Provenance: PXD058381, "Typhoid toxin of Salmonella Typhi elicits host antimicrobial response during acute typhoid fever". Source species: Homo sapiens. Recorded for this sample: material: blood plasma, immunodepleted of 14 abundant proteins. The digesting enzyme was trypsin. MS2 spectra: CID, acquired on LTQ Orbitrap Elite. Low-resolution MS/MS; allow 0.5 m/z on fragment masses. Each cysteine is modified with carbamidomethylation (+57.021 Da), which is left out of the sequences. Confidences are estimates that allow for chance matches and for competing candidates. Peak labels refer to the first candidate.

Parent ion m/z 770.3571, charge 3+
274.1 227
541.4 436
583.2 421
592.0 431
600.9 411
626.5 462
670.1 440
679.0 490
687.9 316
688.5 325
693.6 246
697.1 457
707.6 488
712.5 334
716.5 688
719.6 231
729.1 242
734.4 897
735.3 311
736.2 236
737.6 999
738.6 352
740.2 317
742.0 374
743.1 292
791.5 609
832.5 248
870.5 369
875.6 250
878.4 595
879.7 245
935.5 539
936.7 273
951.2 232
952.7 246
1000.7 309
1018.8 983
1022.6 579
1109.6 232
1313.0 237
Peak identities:
1018.8: b19²⁺
734.4: y6
716.5: b13²⁺
791.5: y7
878.4: y8
1022.6: y10
935.5: y9
583.2: b4
600.9: b10²⁺
870.5: b7
712.5: b20³⁺
687.9: b12²⁺
735.3: y6 iso1
936.7: y9 iso1
1109.6: y11
274.1: y2
Top candidate: CERHTSVQTTSSGSGPFTDVR [0.90]
Theoretical neutral mass: 2308.0502 Da; Mass error: -0.3 ppm; Share of listed intensity explained: 48%; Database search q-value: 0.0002; Protein match: Fibronectin (FN1, P02751); Residues: 270-290; Organism: Homo sapiens; Residues the ladder does not order: C1-H4, T5-V7, Q8-T10, P16-D19